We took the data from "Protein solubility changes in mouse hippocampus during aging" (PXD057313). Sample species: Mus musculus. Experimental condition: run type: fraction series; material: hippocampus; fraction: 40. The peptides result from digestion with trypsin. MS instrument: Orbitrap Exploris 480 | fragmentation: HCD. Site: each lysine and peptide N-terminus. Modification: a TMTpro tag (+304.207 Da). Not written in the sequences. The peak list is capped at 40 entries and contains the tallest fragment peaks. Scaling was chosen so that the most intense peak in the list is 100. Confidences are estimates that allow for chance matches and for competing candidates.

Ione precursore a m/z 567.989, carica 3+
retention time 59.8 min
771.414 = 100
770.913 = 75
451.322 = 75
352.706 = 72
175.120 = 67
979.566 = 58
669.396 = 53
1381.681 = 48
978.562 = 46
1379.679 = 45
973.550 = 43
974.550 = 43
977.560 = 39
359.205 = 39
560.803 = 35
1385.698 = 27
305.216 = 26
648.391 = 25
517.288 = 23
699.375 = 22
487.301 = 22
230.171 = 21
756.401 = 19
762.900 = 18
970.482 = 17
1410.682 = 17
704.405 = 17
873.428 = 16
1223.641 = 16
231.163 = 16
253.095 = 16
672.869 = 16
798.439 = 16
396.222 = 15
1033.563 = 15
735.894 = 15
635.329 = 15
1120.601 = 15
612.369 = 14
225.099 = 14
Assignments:
451.322 → y1 +K
669.396 → y3 +SM
798.439 → y4 +E
231.163 → b1++ +R
704.405 → b3 +QD
352.706 → b3++
396.222 → b4++ +S
1033.563 → b6 +LE
517.288 → b6++
1120.601 → b7 +S
560.803 → b7++
1223.641 → y8-H2O
305.216 → cleaved tag
Possible peptides:
1) RQDSLESMK | 99%
Elemental formula: C59[13C]14H126N16[15N]4O23S | Calculated monoisotopic mass: 1700.9377 Da | Bond coverage: 7 of 8 | Protein's organism: Mus musculus | Neutral mass: 1700.945 Da | Stretches of unproven order: Q2-D3